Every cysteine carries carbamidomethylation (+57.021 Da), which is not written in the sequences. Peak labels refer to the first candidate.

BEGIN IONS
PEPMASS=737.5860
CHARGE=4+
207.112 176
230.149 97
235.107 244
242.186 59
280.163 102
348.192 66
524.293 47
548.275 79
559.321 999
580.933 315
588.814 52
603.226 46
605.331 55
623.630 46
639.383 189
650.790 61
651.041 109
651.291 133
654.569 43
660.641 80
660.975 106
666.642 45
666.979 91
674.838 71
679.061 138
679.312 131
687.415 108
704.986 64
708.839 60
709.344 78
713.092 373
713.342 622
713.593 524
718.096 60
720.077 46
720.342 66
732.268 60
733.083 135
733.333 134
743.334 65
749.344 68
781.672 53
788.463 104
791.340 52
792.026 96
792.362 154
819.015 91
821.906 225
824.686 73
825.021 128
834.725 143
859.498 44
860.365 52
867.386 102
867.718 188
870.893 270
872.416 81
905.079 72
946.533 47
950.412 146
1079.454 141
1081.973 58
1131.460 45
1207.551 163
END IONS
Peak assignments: 559.321 y5+; 280.163 y5++; 687.415 y6+ +K; 788.463 y7+ +T; 859.498 y8+ +A; 946.533 y9+ +S; 524.293 y10++ +T; 588.814 y11++ +E; 674.838 y13++ +GD; 870.893 y16++ +PQS[+79.9663]; 580.933 y16+++; 623.630 y17+++ +K; 666.642 y18+++ +E; 704.986 y19+++ +D; 743.334 y20+++ +D; 781.672 y21+++ +D; 824.686 y22+++ +E; 867.386 y23+++ +K; 650.790 y23++++; 905.079 y24+++ +I; 679.061 y24++++; 235.107 b2+ +AY; 348.192 b3+ +I; 605.331 b5+ +KE; 950.412 b8+ +DDD; 1079.454 b9+ +E; 1207.551 b10+ +K; 709.344 y14-H3PO4++; 821.906 y16-H3PO4++; 1081.973 b20-H3PO4++; 207.112 a2+; 713.092 prec-H3PO4++++; 733.083 prec-H2O++++; 733.333 prec-NH3++++; 230.149 internal TK; 242.186 internal IK; 651.041 y23++++ iso1; 651.291 y23++++ iso2; 666.979 y18+++ iso1; 679.312 y24++++ iso1; 713.342 prec-H3PO4++++ iso1; 713.593 prec-H3PO4++++ iso2; 825.021 y22+++ iso1; 867.718 y23+++ iso1
Proposed peptide: AYIKEDDDEKPQS[+79.9663]GDETSATKPLSSR (98%)
Mods: phosphorylation on S13 | Theoretical neutral mass: 2946.3132 Da | Error: +0.6 ppm | Backbone bonds with an ion: 17 of 25 | Order not shown by the fragments: A1-Y2, P11-S13, G14-D15, P22-R26

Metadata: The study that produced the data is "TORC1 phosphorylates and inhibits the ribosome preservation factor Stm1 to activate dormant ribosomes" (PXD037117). Organisms in this study: Saccharomyces cerevisiae and Homo sapiens. Acquired on Orbitrap Fusion Lumos.